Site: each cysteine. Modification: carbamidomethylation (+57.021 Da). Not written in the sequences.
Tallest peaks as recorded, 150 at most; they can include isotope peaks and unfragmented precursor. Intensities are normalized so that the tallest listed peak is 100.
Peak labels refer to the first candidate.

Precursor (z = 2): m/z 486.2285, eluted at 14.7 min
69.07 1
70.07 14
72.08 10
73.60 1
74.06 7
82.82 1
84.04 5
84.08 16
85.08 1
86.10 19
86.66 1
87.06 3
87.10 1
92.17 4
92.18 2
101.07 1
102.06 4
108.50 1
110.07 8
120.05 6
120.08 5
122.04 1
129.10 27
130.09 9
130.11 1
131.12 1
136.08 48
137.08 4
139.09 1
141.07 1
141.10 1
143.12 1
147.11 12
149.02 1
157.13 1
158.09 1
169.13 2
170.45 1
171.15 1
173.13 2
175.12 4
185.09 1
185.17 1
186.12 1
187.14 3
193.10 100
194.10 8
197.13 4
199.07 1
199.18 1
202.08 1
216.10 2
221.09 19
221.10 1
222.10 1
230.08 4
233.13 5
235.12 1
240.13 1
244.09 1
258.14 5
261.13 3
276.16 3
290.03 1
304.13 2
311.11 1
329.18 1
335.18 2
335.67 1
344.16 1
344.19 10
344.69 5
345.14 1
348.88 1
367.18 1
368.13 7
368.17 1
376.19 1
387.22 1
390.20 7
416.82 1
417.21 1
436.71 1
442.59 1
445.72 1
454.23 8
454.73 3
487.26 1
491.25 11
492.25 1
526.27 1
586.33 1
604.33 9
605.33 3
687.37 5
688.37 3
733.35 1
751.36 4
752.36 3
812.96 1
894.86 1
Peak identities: 193.10 (a2); 136.08 (immonium Y); 129.10 (y1-H2O); 86.10 (immonium L/I); 221.09 (b2); 84.08 (immonium K-NH3); 147.11 (y1); 491.25 (y4); 344.19 (y6-CH4SO²⁺); 604.33 (y5); 130.09 (y1-NH3); 454.23 (precursor-CH4SO²⁺); 194.10 (a2 13C); 390.20 (y3); 74.06 (immonium T); 368.13 (b3); 233.13 (int(M[+15.9949]L-CO)); 687.37 (y6-CH4SO); 258.14 (y2-H2O); 84.04 (immonium E-H2O); 344.69 (y6-CH4SO²⁺ 13C); 102.06 (immonium E); 751.36 (y6); 137.08 (immonium Y 13C); 261.13 (int(M[+15.9949]L)); 605.33 (y5 13C); 87.06 (immonium N); 276.16 (y2); 688.37 (y6-CH4SO 13C); 454.73 (precursor-CH4SO²⁺ 13C); 752.36 (y6 13C); 216.10 (int(TN)); 304.13 (b3-CH4SO); 244.09 (int(NE)); 733.35 (y6-H2O); 222.10 (b2 13C); 85.08 (immonium K-NH3 13C); 345.14 (int(TNE)); 329.18 (int(LTN)); 492.25 (y4 13C); 130.11 (y1-H2O 13C); 367.18 (y6-H2O²⁺); 376.19 (y6²⁺); 417.21 (b4-CH4SO); 87.10 (immonium L/I 13C); 311.11 (int(YM[+15.9949]))
Candidates:
1. GYM[+15.9949]LTNEK 99%
Chemical formula: C41H66N10O15S; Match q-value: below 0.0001; Protein: Methyl-accepting chemotaxis protein (VSAL_II0170, B6EQF2); Residues: 71-78; Organism: Aliivibrio salmonicida; Observed mass: 970.442 Da; Order not fixed by the main ion series: G1-Y2

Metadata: Sample: Aliivibrio salmonicida LFI1238. Sample details: strain: LFI1238; medium: minimal medium with 1% beta-chitin as sole carbon source; time: mid-exponential phase. Protease: trypsin. Acquisition: HCD on Q Exactive.